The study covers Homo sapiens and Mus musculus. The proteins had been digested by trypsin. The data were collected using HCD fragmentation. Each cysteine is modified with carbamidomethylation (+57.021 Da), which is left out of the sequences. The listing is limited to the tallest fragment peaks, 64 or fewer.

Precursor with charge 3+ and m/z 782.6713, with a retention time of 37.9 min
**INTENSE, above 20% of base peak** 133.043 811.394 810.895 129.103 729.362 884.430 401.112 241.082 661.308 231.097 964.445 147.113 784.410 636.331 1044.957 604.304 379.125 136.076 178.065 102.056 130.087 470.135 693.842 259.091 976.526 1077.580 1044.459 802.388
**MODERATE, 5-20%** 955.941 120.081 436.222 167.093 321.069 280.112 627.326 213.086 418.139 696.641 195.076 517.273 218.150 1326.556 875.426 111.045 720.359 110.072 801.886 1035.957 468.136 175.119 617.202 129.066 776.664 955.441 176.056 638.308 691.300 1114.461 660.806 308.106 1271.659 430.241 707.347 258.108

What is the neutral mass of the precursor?
The expression (m/z − 1.00728) × 3 evaluates to 2344.992 Da.

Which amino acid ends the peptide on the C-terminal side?
K (lysine).

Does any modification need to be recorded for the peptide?
No reportable modification.

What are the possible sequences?
EECCFYADHTGIVRDSMQK (0.99)

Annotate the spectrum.
133.043 is imm C(cam), 811.394 is y_14²⁺+i, 810.895 is y_14²⁺, 129.103 is y_1-H2O, 729.362 is y_13²⁺, 884.430 is y_15²⁺, 401.112 is b_3-H2O, 241.082 is b_2-H2O, 231.097 is a_2, 964.445 is y_16²⁺, 147.113 is y_1, 636.331 is y_11²⁺, 1044.957 is y_17²⁺+i, 136.076 is imm Y, 102.056 is a_1, 130.087 is y_1-NH3, 693.842 is y_12²⁺, 259.091 is b_2, 976.526 is y_8, 1044.459 is y_17²⁺, 802.388 is y_14-NH3²⁺, 955.941 is y_16-H2O²⁺+i, 120.081 is imm F, 321.069 is int(CC), 280.112 is int(CF-CO), 627.326 is y_11-H2O²⁺, 696.641 is y_17³⁺, 517.273 is y_9²⁺, 875.426 is y_15-H2O²⁺, 720.359 is y_13-H2O²⁺, 110.072 is imm H, 801.886 is y_14-H2O²⁺, 468.136 is int(CCF), 776.664 is prec-H2O³⁺, 955.441 is y_16-H2O²⁺, 308.106 is int(CF), 1271.659 is y_11